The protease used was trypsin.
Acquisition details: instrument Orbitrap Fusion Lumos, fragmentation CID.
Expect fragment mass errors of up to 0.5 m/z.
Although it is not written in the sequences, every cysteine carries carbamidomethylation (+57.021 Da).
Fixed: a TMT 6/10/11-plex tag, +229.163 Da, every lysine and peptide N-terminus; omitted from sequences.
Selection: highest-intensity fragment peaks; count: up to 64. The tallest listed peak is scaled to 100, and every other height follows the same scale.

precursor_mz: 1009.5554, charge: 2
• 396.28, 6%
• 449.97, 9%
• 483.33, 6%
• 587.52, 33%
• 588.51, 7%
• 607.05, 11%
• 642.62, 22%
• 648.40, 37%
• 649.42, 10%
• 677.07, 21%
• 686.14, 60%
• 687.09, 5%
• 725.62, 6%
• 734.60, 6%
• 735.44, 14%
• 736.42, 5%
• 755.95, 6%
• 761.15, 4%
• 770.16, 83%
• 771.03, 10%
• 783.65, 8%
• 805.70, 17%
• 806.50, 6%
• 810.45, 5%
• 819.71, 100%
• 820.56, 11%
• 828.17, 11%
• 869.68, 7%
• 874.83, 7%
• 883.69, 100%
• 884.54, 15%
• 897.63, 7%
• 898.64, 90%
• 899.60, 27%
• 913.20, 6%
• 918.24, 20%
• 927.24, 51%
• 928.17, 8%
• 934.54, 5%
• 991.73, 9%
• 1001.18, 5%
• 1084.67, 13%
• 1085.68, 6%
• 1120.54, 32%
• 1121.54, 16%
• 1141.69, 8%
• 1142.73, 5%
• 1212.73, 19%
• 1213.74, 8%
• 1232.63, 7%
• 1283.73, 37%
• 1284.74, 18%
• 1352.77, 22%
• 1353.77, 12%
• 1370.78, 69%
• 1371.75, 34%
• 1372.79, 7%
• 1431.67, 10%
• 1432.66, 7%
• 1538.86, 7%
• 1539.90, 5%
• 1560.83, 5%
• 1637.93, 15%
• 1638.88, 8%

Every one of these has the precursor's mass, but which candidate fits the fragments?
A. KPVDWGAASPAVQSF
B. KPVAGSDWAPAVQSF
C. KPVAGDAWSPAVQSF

KPVDWGAASPAVQSF, candidate A. Ion matches (b and y): 24 for A, 13 for B and 16 for C.

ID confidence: almost certain, 99%
Peak identities: 883.69 -> b13^2+, 819.71 -> b12^2+, 898.64 -> b4, 770.16 -> b11^2+, 1370.78 -> b9, 686.14 -> b9^2+, 927.24 -> b14^2+, 648.40 -> y6, 1283.73 -> b8, 1371.75 -> b9 isotope, 587.52 -> b1, 1120.54 -> y11, 899.60 -> b4 isotope, 1352.77 -> b9-H2O, 642.62 -> b8^2+, 1212.73 -> b7, 1284.74 -> b8 isotope, 1121.54 -> y11 isotope, 1637.93 -> b12, 735.44 -> y7, 1084.67 -> b5, 607.05 -> b7^2+, 1431.67 -> y14, 649.42 -> y6 isotope, 1213.74 -> b7 isotope, 1638.88 -> b12 isotope, 783.65 -> b3, 1141.69 -> b6, 1432.66 -> y14 isotope, 1538.86 -> b11, 588.51 -> b1 isotope, 1085.68 -> b5 isotope, 734.60 -> b10^2+, 1539.90 -> b11 isotope, 1142.73 -> b6 isotope, 736.42 -> y7 isotope, 934.54 -> y10